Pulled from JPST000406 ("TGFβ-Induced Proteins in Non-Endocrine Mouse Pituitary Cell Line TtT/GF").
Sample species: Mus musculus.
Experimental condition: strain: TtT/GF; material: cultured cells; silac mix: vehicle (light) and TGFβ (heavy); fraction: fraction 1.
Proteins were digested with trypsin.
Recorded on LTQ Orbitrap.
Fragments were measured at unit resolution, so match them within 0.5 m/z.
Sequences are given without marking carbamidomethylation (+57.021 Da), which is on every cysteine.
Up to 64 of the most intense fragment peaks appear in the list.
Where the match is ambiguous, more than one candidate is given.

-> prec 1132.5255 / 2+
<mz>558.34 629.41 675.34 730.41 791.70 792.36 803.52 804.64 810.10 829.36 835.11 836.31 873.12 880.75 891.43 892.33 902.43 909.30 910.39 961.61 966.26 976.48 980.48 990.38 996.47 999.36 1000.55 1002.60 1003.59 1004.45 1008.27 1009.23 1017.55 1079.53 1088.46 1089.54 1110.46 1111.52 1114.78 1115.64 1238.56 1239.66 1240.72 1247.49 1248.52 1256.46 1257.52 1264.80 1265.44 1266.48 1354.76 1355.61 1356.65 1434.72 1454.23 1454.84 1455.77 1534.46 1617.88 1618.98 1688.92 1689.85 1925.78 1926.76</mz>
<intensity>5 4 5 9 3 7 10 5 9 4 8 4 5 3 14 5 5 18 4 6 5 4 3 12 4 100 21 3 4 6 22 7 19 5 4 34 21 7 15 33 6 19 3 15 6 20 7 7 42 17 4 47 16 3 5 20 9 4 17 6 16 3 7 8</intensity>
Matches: {"DGSCGVAYVVQEPGDYEVSVK(+6)": "99%"}
Chemical formula: C91[13C]6H148N24O36S
Precursor mass error: -2.0 ppm
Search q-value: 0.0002
Protein: Filamin-A (Flna, Q8BTM8)
Neutral mass: 2263.036 Da
Ions assigned: y6 (730.41) | b8-H2O (792.36) | b8 (810.10) | b9-H2O (891.43) | b9-H2O iso1 (892.33) | y8 (902.43) | b9 (909.30) | b9 iso1 (910.39) | a10 (980.48) | b10-H2O (990.38) | y9 (999.36) | y9 iso1 (1000.55) | b10 (1008.27) | b10 iso1 (1009.23) | y10-H2O (1110.46) | y11-H2O (1238.56) | b12-H2O (1247.49) | y11 (1256.46) | y11 iso1 (1257.52) | b12 (1265.44) | b12 iso1 (1266.48) | y12 (1355.61) | y12 iso1 (1356.65) | y13 (1454.84) | y13 iso1 (1455.77) | b15 (1534.46) | y14 (1617.88) | y14 iso1 (1618.98) | y15 (1688.92) | y15 iso1 (1689.85) | b18 (1925.78) | b18 iso1 (1926.76)